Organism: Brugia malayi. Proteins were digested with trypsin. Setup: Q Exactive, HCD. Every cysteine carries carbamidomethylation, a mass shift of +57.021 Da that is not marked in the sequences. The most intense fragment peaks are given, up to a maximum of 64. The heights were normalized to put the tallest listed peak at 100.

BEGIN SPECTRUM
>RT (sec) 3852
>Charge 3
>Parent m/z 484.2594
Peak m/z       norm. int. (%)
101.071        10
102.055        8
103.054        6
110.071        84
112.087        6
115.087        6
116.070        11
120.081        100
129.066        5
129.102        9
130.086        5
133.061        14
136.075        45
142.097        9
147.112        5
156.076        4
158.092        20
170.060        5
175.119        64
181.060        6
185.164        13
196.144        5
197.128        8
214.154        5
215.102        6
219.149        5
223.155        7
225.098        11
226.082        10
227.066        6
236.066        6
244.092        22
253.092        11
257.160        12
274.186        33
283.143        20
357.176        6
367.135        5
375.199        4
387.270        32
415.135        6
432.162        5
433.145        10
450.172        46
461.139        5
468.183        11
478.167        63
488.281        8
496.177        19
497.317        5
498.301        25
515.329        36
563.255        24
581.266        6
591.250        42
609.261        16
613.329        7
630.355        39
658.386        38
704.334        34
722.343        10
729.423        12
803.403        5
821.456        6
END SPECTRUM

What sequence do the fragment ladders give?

Neutral mass 1449.756 Da (precursor m/z 484.2594, 3+).

y ions, from the C-terminus, starting at water plus a proton (19.018):
y1 175.119: +156.101 = R
y2 274.186: +99.067 = V
y3 387.270: +113.084 = L/I
y4 515.329: +128.059 = Q
y5 630.355: +115.026 = D
y6 729.423: +99.068 = V
End of the y ladder to MH+: 721.34 = a gap of unknown composition

The b series goes from the N-terminus, and its starting value is a proton (1.007):
b2 244.092: +243.085 = a gap that may be D + Q, or E + N, or G + W (this step gives no order)
b4 496.177: +252.085 = a gap that may be D + H (this step gives no order)
b5 609.261: +113.084 = L/I
b6 722.343: +113.082 = L/I

That gives [gap 243.085][gap 252.085]LLVDQLVR; these steps do not settle the rest. L stands for leucine or isoleucine, which have the same mass.

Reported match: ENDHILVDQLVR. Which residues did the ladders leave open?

EN weighs 243.086, for the gap of 243.085.
DH weighs 252.086, for the gap of 252.085.
The whole peptide comes to 1449.758 Da, against 1449.756 measured.

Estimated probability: 0.99
Fragment assignments:
101.071,Q immonium
102.055,a1
110.071,H immonium
112.087,R-NH3 immonium
158.092,y1-NH3
175.119,y1
215.102,int. VD
225.098,int. DH-CO
226.082,b2-H2O
227.066,b2-NH3
244.092,b2
253.092,int. DH
257.160,y2-NH3
274.186,y2
357.176,int. DQL
367.135,int. NDH
387.270,y3
468.183,a4
478.167,b4-H2O
496.177,b4
497.317,y4-H2O
498.301,y4-NH3
515.329,y4
581.266,a5
591.250,b5-H2O
609.261,b5
613.329,y5-NH3
630.355,y5
704.334,b6-H2O
722.343,b6
729.423,y6
803.403,b7-H2O